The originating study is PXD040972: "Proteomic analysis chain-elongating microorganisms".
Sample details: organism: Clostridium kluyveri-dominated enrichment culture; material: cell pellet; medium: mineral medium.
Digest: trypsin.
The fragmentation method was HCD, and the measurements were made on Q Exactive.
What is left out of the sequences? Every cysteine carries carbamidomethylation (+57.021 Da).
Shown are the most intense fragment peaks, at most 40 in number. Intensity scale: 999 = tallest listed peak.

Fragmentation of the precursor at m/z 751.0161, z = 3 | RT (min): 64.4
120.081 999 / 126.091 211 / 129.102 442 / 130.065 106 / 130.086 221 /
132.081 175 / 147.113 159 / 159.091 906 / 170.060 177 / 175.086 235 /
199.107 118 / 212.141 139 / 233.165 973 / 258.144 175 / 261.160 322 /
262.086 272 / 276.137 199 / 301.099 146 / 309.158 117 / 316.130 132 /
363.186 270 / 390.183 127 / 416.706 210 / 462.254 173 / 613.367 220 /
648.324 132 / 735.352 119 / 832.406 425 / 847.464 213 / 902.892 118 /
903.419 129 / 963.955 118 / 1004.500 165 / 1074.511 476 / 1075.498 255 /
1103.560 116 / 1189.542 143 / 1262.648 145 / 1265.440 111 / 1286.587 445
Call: IFWENM(+15.99)KPN(+0.98)GGGAPSGEVSEK
Confidence: high, 95%
Other contenders: -
Mods: oxidation on M6 and deamidation on N9; Elemental formula: C98H147N25O34S; Calculated monoisotopic mass: 2250.0263 Da; Explained intensity: 72%; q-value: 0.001; Precursor neutral mass: 2250.026 Da; Order not shown by the fragments: I1-F2, E4-K7, G10-A13, G16-E17, S19-E20
Assigned peaks: [(120.081, "immonium F"), (233.165, "a2"), (159.091, "immonium W"), (1074.511, "y12"), (1286.587, "y14"), (129.102, "y1-18"), (832.406, "y8"), (261.160, "b2"), (262.086, "internal NM(+15.99)"), (363.186, "y3"), (130.086, "y1-17"), (416.706, "y8(2+)"), (276.137, "internal M(+15.99)K"), (258.144, "y2-18"), (462.254, "y4"), (147.113, "y1"), (1189.542, "y13"), (316.130, "internal WE"), (648.324, "y6"), (390.183, "internal NM(+15.99)K"), (735.352, "y7"), (902.892, "y18(2+)")]